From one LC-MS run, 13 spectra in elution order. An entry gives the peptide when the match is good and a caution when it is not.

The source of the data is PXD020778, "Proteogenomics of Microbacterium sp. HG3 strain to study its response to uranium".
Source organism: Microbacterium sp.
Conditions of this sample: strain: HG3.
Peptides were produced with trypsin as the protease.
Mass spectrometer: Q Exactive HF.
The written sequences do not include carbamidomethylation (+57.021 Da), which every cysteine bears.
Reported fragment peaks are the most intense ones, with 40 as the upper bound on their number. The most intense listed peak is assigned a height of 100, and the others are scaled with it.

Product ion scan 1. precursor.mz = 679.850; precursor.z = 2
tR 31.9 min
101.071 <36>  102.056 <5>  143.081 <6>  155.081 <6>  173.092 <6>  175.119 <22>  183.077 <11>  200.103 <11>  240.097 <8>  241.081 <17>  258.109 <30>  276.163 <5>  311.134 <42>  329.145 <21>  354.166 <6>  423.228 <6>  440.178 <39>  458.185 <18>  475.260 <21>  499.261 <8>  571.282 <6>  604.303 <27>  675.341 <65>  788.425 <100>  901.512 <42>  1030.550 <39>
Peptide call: Q[+0.9840]AQEILAEQATR (confidence 90%); or QAQ[+0.9840]EILAEQATR (confidence 10%)
Bond coverage: 8 of 11
Source protein: 30S ribosomal protein S2 (rpsB, A0ACD4B1K3)
Residues whose order the peaks leave open: Q1-Q3, Q9-A10
Annotated peaks under the best match:
mz,ion
788.425,y_7
675.341,y_6
311.134,b_3-H2O
901.512,y_8
440.178,b_4-H2O
1030.550,y_9
101.071,imm(Q)
258.109,internal QE
604.303,y_5
175.119,y_1
329.145,b_3
475.260,y_4
458.185,b_4
183.077,b_2-H2O
200.103,internal AQ
240.097,internal QE-H2O
173.092,a_2
276.163,y_2
102.056,a_1

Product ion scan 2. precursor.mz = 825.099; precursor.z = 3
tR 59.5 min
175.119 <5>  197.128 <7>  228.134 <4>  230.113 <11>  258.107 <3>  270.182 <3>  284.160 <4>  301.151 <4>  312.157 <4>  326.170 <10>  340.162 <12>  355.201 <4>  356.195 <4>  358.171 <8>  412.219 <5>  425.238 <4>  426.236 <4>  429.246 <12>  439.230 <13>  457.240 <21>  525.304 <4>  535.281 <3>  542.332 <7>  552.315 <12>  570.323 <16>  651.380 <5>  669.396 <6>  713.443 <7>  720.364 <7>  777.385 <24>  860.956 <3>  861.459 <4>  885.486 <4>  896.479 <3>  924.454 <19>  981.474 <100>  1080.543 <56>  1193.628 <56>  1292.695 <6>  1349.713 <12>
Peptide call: AADPVEVAPAPVVDAAN[+0.9840]GDAPLTRR (confidence 70%); or anything else (confidence 30%)
Annotated peaks:
mz,ion
230.113,a_3
713.443,y_6
175.119,y_1
861.459,y_17(2+) iso1
885.486,y_8
258.107,b_3
860.956,y_17(2+)
896.479,y_18(2+)

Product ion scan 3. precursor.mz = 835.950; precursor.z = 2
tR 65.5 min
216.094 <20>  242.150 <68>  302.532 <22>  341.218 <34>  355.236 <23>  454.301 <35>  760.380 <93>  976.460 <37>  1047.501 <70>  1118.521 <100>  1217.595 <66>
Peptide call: GAILVVAATDGPMAQTR (confidence 90%)
Bond coverage: 7 of 16
Peptide ends: one end was not made by the enzyme
Residues whose order the peaks leave open: G1-I3, T9-D10, G11-R17
Annotated peaks:
mz,ion
1118.521,y_11
760.380,y_7
1047.501,y_10
242.150,b_3
1217.595,y_12
976.460,y_9
454.301,b_5
341.218,internal VVAA
355.236,b_4

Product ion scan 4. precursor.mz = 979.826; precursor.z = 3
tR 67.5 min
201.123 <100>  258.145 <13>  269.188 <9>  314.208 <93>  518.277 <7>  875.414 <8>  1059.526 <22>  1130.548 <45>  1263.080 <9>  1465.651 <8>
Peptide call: SLLVGEGATQADHDRIVDAINAGDEIEK via the M+1 peak (confidence 60%); or anything else (confidence 40%)
Annotated peaks:
mz,ion
201.123,b_2
314.208,b_3
1059.526,y_10
258.145,y_2-H2O
875.414,y_8
518.277,y_4

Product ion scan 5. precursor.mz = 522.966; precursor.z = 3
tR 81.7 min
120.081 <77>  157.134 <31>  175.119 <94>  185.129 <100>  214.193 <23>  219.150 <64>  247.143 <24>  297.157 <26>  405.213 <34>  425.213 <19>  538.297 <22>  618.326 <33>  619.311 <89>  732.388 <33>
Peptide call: IALPAGAQLIVDTQ[+0.9840]R (confidence 60%); or LALPAGAQLIVDTQ[+0.9840]R (confidence 30%)
Annotated peaks under the best match:
mz,ion
185.129,b_2
175.119,y_1
619.311,y_5
405.213,y_3
732.388,y_6
157.134,a_2
297.157,internal PAGA
538.297,internal PAGAQL
425.213,internal PAGAQ

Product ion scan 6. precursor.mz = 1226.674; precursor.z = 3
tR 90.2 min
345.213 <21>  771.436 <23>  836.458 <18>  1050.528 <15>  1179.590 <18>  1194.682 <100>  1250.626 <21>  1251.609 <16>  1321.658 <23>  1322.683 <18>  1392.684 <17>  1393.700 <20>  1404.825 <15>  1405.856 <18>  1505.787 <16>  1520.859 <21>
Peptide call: TVDVTVRPAVGVPLDKGPIQQLAAAEVDSYQLTPK via the M+2 peak (confidence 85%); or anything else (confidence 15%)
Bond coverage: 10 of 34
Residues whose order the peaks leave open: T1-R7, P8-V12, P13-L14, D15-Q21, E26-D28, S29-L32, T33-K35
Annotated peaks:
mz,ion
1194.682,b_12
771.436,b_7
1321.658,y_12
1250.626,y_11
345.213,y_3
1179.590,y_10
836.458,y_7
1392.684,y_13
1505.787,y_14
1404.825,b_14

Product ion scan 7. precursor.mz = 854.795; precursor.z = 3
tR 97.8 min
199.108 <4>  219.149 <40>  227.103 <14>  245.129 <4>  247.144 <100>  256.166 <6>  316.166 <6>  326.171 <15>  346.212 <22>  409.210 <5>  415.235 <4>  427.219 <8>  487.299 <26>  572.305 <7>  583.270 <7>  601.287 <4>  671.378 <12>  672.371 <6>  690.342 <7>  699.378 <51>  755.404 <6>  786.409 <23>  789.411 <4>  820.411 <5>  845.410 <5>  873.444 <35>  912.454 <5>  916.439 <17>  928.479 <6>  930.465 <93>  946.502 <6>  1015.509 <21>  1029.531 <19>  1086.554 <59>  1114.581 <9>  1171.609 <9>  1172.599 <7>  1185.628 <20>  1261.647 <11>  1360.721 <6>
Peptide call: AALQPVSGYQAVAGFLRREMALGR via the M+1 peak (confidence 30%); or FVSIDGTPVSTFAEAAAIIQRSPGK (confidence 15%); or anything else (confidence 55%)
Annotated peaks under the best match:
mz,ion
1086.554,b_11
1015.509,b_10
1185.628,b_12
256.166,b_3

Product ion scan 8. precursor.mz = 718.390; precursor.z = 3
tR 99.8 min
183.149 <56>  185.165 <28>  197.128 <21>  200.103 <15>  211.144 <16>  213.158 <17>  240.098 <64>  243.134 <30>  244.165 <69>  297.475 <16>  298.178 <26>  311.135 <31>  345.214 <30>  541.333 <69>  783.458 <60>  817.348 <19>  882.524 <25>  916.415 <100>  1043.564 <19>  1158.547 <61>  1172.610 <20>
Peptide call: KGDNAP[+15.9949]M[+15.9949]AVIELVLEPVTPK (confidence 35%); or anything else (confidence 65%)
Annotated peaks:
mz,ion
916.415,b_9
541.333,y_5
244.165,y_2
1158.547,b_11
783.458,y_7
243.134,internal IE
345.214,y_3
185.165,internal VI-CO
298.178,internal PVT
882.524,y_8
197.128,internal PV
817.348,b_8
213.158,internal VI

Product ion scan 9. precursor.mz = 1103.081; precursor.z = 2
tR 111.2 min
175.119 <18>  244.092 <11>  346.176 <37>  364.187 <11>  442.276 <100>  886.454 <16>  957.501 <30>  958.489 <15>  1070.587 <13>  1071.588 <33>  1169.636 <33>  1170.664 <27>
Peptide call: YSLIDQDTVVLADLTDPAVR via the M+1 peak (confidence 90%)
Bond coverage: 7 of 19
Residues whose order the peaks leave open: Y1-L3, I4-V9, D13-D16, P17-V19
Annotated peaks:
mz,ion
442.276,y_4
346.176,b_3-H2O
1169.636,y_11
1071.588,y_10 iso1
957.501,y_9
175.119,y_1
886.454,y_8
1070.587,y_10
364.187,b_3
244.092,internal DQ

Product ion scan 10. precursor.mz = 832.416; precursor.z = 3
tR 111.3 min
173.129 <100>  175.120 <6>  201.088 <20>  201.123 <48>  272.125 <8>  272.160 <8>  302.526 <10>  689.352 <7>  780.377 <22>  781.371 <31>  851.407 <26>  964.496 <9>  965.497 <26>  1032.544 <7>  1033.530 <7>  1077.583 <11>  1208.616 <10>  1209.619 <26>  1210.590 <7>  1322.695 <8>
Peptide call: TVAEATEWADVIMILAPDQHQR via the M+1 peak (confidence 60%); or TVAEATEWADVIMILAPDQHQ[+0.9840]R (confidence 5%); or anything else (confidence 35%)
Annotated peaks under the best match:
mz,ion
173.129,a_2
201.123,b_2
851.407,y_7
965.497,y_8 iso1
1209.619,y_10 iso1
780.377,y_6
201.088,internal AE
1077.583,y_9
1208.616,y_10
964.496,y_8
272.160,b_3
272.125,internal AEA
175.120,y_1

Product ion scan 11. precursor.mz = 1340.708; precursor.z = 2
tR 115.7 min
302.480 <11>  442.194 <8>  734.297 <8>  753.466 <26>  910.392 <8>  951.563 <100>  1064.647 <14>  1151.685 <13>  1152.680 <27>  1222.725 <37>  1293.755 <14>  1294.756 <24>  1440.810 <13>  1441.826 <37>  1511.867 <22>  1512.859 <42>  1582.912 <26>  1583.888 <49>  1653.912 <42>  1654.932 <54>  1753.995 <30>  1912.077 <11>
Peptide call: SSTTTYESAVAAAFAASLPTPSPLIAR (confidence 90%)
Bond coverage: 10 of 26
Residues whose order the peaks leave open: S1-V10, P19-T20, P21-R27
Annotated peaks:
mz,ion
951.563,y_9
1653.912,y_17
1222.725,y_12
753.466,y_7
1582.912,y_16
1511.867,y_15
1064.647,y_10
1293.755,y_13
1151.685,y_11
1440.810,y_14
910.392,b_9-H2O

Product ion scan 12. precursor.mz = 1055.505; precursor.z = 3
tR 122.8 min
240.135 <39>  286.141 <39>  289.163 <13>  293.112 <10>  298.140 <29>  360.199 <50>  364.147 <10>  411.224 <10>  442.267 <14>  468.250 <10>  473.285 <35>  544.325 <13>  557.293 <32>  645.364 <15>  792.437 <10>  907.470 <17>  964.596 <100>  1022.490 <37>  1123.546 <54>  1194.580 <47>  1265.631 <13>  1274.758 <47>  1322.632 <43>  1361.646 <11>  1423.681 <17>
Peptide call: GDLLASPDATASYVYEATGASTDDFTALANR via the M+1 peak (confidence 85%); or anything else (confidence 15%)
Bond coverage: 12 of 30
Source protein: Glutamate racemase (murI, A0ACD4BA24)
Residues whose order the peaks leave open: G1-L3, L4-S6, P7-V14, Y15-S21, N30-R31
Annotated peaks:
mz,ion
1123.546,y_10
360.199,y_3
286.141,b_3
1022.490,y_9
473.285,y_4
557.293,b_6
907.470,y_8
645.364,y_6
289.163,y_2
544.325,y_5
1361.646,b_14
792.437,y_7
293.112,internal YE

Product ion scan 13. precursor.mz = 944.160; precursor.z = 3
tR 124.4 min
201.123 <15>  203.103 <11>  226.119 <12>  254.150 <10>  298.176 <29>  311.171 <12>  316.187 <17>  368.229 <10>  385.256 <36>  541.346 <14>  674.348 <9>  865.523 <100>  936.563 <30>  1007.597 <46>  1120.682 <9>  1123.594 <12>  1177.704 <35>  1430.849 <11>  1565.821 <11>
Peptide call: SLVADM[+15.9949]FETMDAAPGVGLAAPQVGVPLR via the M+2 peak (confidence 45%); or SLVADMFETM[+15.9949]DAAPGVGLAAPQVGVPLR via the M+2 peak (confidence 40%)
Annotated peaks under the best match:
mz,ion
865.523,y_8
1007.597,y_10
385.256,y_3
1177.704,y_12
936.563,y_9
201.123,b_2
541.346,y_5
226.119,internal PQ
311.171,internal PGVG
1430.849,y_15
368.229,y_3-NH3
254.150,internal PGV
1120.682,y_11